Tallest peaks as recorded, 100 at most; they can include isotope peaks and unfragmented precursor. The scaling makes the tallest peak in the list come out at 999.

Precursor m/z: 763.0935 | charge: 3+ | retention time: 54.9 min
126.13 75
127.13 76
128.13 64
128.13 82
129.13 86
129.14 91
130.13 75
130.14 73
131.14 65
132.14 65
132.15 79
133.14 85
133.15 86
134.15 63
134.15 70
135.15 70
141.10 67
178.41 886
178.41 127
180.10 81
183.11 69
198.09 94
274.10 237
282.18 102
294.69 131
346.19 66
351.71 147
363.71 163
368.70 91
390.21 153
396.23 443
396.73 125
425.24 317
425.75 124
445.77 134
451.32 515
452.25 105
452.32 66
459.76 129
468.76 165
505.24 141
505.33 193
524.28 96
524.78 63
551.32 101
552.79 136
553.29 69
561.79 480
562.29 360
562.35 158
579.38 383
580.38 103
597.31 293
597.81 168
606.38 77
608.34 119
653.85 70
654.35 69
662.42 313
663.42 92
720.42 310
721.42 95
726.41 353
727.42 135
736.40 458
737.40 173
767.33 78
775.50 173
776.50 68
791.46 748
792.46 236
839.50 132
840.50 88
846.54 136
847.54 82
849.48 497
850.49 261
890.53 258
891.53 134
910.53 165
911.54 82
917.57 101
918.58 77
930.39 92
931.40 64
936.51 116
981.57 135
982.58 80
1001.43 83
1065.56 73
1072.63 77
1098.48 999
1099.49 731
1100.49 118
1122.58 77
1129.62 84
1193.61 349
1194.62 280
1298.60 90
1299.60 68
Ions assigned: y1 (451.32); y2 (579.38); y3 (726.41); y3++ (363.71); y4 (839.50); y5 (910.53); y6 (981.57); b1 (452.25); b2 (551.32); b3 (608.34); b4 (736.40); b5 (849.48); b6 (936.51); b7 (1065.56); b8 (1122.58); b9 (1193.61); y2-NH3 (562.35); y3-CH4SO (662.42); y4-CH4SO (775.50); y5-CH4SO (846.54); y6-CH4SO (917.57); b9-CH4SO (1129.62); internal SEG (274.10); reporter ion (126.13); reporter ion (127.13); reporter ion (128.13); reporter ion (128.13); reporter ion (129.13); reporter ion (129.14); reporter ion (130.13); reporter ion (130.14); reporter ion (131.14); reporter ion (132.14); reporter ion (132.15); reporter ion (133.14); reporter ion (133.15); reporter ion (134.15); reporter ion (134.15); reporter ion (135.15); y1 isotope (452.32); y2 isotope (580.38); y3-CH4SO isotope (663.42); y3 isotope (727.42); b4 isotope (737.40); y4-CH4SO isotope (776.50); y4 isotope (840.50); y5-CH4SO isotope (847.54); b5 isotope (850.49); y5 isotope (911.54); y6-CH4SO isotope (918.58); y6 isotope (982.58); b9 isotope (1194.62)
Best match: (tmtpro)-M(ox)VGQLSEGAIAAIM(ox)QK(tmtpro) (0.99)
PTMs: a TMTpro tag on the N-terminus, oxidation on M1, oxidation on M14 and a TMTpro tag on K16 | Precursor mass error: +0.6 ppm | Intensity explained: 44% | Protein match: Replication protein A 70 kDa DNA-binding subunit (RPA1, P27694) | Protein positions: 1-16 | Precursor neutral mass: 2286.259 Da | Order not shown by the fragments: none

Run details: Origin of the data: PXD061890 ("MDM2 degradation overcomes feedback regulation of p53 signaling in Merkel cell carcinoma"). Species sampled: Homo sapiens. Protein cleavage by trypsin. Which instrument and fragmentation? Orbitrap Fusion Lumos and HCD.